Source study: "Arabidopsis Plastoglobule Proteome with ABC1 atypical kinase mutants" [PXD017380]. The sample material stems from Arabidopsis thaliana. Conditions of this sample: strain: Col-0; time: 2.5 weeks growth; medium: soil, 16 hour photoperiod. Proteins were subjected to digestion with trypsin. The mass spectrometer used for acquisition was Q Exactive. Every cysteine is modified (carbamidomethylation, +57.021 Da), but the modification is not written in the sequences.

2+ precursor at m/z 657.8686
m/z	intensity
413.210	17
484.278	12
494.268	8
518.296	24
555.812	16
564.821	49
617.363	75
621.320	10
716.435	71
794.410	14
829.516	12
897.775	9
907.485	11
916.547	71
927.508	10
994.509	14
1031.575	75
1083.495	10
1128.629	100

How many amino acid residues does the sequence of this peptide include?
12 residues in total.

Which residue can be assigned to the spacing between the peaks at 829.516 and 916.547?
The separation is 87.031, consistent with serine (S) at residue mass 87.032.

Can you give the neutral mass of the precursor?
Multiplying (m/z − 1.00728) by 2 gives a neutral mass of 1313.723 Da.

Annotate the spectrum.
518.296 y4 | 617.363 y5 | 716.435 y6 | 829.516 y7 | 916.547 y8 | 1031.575 y9 | 1128.629 y10 | 564.821 y10^2 | 555.812 y10-H2O^2

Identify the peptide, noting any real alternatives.
SVPDSLVVTLER
Probability: 99%

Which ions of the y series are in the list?
y4, y5, y6, y7, y8, y9 and y10.

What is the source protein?
COP9 signalosome complex subunit 3 (AT9943_LOCUS19111, A0A7G2FEI6), residues 536 to 547; it is shared, with other genes numbering 5.

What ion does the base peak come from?
mz=1128.629; ion=y10; description=the last 10 residues (PDSLVVTLER), charge 1+